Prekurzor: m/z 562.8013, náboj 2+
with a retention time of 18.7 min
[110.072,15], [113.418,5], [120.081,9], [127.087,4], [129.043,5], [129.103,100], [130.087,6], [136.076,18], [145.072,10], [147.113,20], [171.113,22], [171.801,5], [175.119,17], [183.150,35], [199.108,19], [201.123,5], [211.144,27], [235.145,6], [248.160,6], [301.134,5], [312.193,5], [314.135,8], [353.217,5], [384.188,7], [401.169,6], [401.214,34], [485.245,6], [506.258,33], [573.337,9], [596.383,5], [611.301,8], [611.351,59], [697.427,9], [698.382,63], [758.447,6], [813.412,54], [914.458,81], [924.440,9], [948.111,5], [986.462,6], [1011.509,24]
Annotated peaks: 175.119 -> y1 +R, 401.214 -> y3 +PE, 611.351 -> y5 +PI, 698.382 -> y6 +S, 813.412 -> y7 +D, 914.458 -> y8 +T, 1011.509 -> y9 +P, 506.258 -> y9++, 211.144 -> b2 +LP, 312.193 -> b3 +T, 611.301 -> b6 +DSP, 384.188 -> y3-NH3, 183.150 -> a2, 171.113 -> int(PT-CO), 199.108 -> int(PT), 314.135 -> int(PTD), 401.169 -> int(PTDS)
Peptide matches:
* LPTDSPIPER | firm
Mods: none; Calculated monoisotopic mass: 1123.5873 Da; Precursor error: +0.6 ppm; Backbone bonds with an ion: 8 of 9; Protein match: Exostosin-2 (Ext2, P70428); Protein positions: 71-80; Observed mass: 1123.588 Da; Stretches of unproven order: P8-E9

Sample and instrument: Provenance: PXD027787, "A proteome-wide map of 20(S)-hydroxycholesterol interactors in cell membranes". The sample was sourced from Mus musculus. Recorded for this sample: strain: NIH3T3; material: cell lysate; extract: biotinylated 20(S)-hydroxycholesterol probe pulldown. The protein sample was treated with trypsin for digestion. The peptide ions were fragmented by HCD.